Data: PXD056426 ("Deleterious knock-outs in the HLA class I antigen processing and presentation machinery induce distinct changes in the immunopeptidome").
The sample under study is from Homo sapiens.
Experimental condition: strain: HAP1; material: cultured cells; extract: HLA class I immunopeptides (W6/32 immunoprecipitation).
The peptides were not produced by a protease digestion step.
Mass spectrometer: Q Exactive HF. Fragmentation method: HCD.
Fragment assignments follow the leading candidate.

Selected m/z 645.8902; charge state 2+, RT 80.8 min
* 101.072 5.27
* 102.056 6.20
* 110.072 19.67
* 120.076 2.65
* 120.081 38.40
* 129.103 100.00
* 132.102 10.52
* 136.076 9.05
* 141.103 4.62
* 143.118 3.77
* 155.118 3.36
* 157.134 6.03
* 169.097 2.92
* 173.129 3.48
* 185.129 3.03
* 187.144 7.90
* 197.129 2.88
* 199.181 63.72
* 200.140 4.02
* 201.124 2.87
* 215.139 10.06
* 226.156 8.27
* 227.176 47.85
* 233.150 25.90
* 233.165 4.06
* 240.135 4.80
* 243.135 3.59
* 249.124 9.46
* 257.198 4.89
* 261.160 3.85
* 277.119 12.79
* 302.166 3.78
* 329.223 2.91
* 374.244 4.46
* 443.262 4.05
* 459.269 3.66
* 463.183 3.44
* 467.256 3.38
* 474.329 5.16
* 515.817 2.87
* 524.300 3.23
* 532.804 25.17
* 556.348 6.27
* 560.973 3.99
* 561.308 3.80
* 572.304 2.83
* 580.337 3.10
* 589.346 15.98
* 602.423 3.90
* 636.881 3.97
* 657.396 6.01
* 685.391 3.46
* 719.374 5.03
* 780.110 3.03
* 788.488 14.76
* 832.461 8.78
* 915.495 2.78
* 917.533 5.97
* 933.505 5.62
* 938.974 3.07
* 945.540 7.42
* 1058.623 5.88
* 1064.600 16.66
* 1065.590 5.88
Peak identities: 132.102 y1; 233.150 y2; 474.329 y4; 602.423 y5; 788.488 y7; 917.533 y8; 459.269 y8^2; 1064.600 y9; 532.804 y9^2; 589.346 y10^2; 227.176 b2; 374.244 b3; 945.540 b8; 1058.623 b9; 580.337 b10^2; 215.139 y2-H2O; 199.181 a2; 636.881 precursor-H2O^2; 233.165 int LF-CO; 249.124 int FE-CO; 257.198 int KK; 261.160 int LF; 277.119 int FE; 443.262 int GEKK; 463.183 int FEGE; 102.056 immonium E; 120.081 immonium F
Peptide: LLFEGEKKITI
Estimated confidence: high
Not ruled out: nothing close
Mods: none; Formula: C61H103N13O17; Calculated mass: 1289.7595 Da; Precursor mass error: +4.9 ppm; Matched intensity: 57%; Bonds covered: 9 of 10; From protein: DNA-directed RNA polymerase II subunit RPB11-a (POLR2J, P52435); Location: 11-21; Order taken from the database: G5-E6